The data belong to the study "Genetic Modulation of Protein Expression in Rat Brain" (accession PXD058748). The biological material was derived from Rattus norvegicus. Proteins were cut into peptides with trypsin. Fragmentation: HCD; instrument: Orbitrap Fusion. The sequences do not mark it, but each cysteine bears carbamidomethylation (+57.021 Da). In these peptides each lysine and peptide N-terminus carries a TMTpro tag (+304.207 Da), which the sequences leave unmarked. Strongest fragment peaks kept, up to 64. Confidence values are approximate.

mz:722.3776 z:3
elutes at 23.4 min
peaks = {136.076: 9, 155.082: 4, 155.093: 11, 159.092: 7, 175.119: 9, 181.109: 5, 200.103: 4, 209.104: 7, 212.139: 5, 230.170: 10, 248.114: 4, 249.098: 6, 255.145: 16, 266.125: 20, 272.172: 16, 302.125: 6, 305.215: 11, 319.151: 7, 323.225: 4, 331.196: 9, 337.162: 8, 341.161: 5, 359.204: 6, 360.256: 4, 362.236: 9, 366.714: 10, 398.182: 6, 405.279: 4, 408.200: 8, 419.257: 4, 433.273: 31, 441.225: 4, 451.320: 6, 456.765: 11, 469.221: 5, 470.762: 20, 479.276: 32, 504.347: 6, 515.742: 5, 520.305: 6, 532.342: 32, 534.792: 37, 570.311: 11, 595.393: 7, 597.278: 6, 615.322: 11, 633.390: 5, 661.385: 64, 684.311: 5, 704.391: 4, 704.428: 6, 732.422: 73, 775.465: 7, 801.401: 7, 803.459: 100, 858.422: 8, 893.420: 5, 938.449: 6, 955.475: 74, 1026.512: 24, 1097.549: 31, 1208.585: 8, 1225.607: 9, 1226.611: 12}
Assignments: y1 175.119; y2 272.172; y3 359.204; y6 615.322; y7 801.401; y8 858.422; y9 955.475; y10 1026.512; y11 1097.549; y12 1225.607; b1 362.236; b2 433.273; b3 532.342; b4 661.385; b5 732.422; b6 803.459; b7²⁺ 470.762; b8²⁺ 534.792; b9²⁺ 570.311; y2-NH3 255.145; y9-NH3 938.449; y12-NH3 1208.585; a2 405.279; a3 504.347; a4 633.390; a5 704.428; a6 775.465; internal PG 155.082; internal AH-CO 181.109; internal QA 200.103; internal AH 209.104; internal HQ 266.125; internal AHQ 337.162; internal PGW 341.161; internal PGWG 398.182; internal AAHQ 408.200; internal PGWGA 469.221; internal PGWGAQ 597.278; W immonium 159.092; tag ion 305.215; y12 13C 1226.611
Assignment: GAVEAAHQAAPGWGAQSPR - 99%
Modified residues: only the fixed ones
Chemical formula: C88[13C]7H146N28[15N]2O28
Theoretical neutral mass: 2164.1098 Da
Share of listed intensity explained: 81%
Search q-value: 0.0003
Protein match: Aldehyde dehydrogenase family 16 member A1 (Aldh16a1, Q3T1L0)
Precursor neutral mass: 2164.111 Da
Order not shown by the fragments: G14-Q16